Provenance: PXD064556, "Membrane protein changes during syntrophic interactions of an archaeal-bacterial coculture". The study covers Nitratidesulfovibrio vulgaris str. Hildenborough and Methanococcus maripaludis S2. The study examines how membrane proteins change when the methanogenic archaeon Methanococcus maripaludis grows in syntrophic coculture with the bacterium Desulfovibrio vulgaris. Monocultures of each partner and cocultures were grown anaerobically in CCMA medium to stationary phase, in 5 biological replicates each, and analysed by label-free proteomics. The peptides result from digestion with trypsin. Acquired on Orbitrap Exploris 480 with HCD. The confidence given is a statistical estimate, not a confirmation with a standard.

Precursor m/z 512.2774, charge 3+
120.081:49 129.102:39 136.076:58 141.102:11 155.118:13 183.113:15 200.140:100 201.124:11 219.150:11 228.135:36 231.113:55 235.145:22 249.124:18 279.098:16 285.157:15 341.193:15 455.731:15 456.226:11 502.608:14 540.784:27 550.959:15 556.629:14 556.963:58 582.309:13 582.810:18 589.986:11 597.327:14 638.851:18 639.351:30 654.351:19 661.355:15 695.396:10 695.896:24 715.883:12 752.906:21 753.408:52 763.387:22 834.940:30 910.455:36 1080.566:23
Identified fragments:
m/z 341.193: y3 +HGK
m/z 456.226: y4 +D
m/z 285.157: y5^2 +I
m/z 763.387: y7 +GH
m/z 910.455: y8 +F
m/z 455.731: y8^2
m/z 1080.566: y10 +GI
m/z 540.784: y10^2
m/z 597.327: y11^2 +L
m/z 654.351: y12^2 +N
m/z 228.135: b2 +NI
m/z 129.102: y1-H2O
m/z 200.140: a2
m/z 120.081: imm. F
Rank 1: NINLGIFGHIDHGK (confidence 0.99)
Modifications: none; Chemical formula: C69H107N21O19; Calculated monoisotopic mass: 1533.8052 Da; Precursor mass error: +3.4 ppm; Explained intensity: 42%; Cleavages seen: 8 of 13; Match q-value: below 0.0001; From protein: Selenocysteine-specific elongation factor (selB, Q6LXL4); Protein positions: 5-18; Species: Methanococcus maripaludis; Stretches of unproven order: N1-I2, G5-I6, G8-H9, H12-K14